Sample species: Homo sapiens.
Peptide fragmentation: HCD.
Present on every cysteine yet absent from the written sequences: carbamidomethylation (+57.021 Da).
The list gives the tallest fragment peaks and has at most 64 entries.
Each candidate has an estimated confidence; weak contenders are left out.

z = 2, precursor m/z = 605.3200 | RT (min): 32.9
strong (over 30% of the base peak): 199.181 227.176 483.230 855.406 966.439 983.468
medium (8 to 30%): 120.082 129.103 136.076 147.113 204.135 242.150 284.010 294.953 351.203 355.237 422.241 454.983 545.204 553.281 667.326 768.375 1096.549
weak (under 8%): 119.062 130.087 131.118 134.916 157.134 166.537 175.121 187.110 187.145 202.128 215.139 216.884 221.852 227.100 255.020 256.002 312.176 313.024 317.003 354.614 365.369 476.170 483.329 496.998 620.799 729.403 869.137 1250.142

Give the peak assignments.
mz,ion
147.113,y1 +K
204.135,y2 +G
351.203,y3 +F
422.241,y4 +A
553.281,y5 +M
667.326,y6 +N
768.375,y7 +T
855.406,y8 +S
983.468,y9 +Q
1096.549,y10 +L
227.176,b2 +IL
355.237,b3 +Q
129.103,y1-H2O
130.087,y1-NH3
187.110,y2-NH3
966.439,y9-NH3
483.230,y9-H2O++
199.181,a2
242.150,internal LQ
120.082,Imm-F

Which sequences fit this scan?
{"ILQSTNMAFGK": 0.99}

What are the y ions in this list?
y1, y2, y3, y4, y5, y6, y7, y8, y9 and y10.